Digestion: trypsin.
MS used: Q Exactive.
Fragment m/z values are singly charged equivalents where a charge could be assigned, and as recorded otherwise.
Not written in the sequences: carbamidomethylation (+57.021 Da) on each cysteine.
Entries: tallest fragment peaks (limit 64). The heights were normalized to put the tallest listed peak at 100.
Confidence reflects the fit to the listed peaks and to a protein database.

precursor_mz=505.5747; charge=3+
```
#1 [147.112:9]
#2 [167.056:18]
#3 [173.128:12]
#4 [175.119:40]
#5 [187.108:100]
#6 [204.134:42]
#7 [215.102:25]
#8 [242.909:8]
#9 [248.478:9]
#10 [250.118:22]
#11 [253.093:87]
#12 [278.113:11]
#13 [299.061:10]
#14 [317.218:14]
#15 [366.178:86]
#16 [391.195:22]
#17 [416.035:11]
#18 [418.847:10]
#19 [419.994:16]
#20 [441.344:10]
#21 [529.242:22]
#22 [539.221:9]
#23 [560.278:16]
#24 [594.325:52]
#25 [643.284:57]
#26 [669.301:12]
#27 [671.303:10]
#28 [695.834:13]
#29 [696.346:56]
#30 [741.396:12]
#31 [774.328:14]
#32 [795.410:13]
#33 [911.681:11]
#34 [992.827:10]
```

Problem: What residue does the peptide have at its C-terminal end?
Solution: That is lysine (K).

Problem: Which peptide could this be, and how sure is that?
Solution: DHIYNMFNYLGK - 0.99

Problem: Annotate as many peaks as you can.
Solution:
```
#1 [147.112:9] [y1]
#2 [167.056:18] [none]
#3 [173.128:12] [none]
#4 [175.119:40] [none]
#5 [187.108:100] [y2-17]
#6 [204.134:42] [y2]
#7 [215.102:25] [none]
#8 [242.909:8] [none]
#9 [248.478:9] [none]
#10 [250.118:22] [internal-YN-28]
#11 [253.093:87] [b2]
#12 [278.113:11] [internal-YN]
#13 [299.061:10] [none]
#14 [317.218:14] [y3]
#15 [366.178:86] [b3]
#16 [391.195:22] [internal-IYN]
#17 [416.035:11] [none]
#18 [418.847:10] [none]
#19 [419.994:16] [none]
#20 [441.344:10] [none]
#21 [529.242:22] [b4]
#22 [539.221:9] [none]
#23 [560.278:16] [none]
#24 [594.325:52] [y5]
#25 [643.284:57] [b5]
#26 [669.301:12] [none]
#27 [671.303:10] [none]
#28 [695.834:13] [none]
#29 [696.346:56] [none]
#30 [741.396:12] [y6]
#31 [774.328:14] [b6]
#32 [795.410:13] [none]
#33 [911.681:11] [none]
#34 [992.827:10] [none]
```

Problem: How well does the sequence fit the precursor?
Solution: Theoretical m/z = 505.5747, thus error = -0.1 ppm.

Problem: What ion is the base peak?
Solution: For m/z 187.108, the assignment is y2-17: the last 2 residues (GK), charge 1+ after loss of ammonia.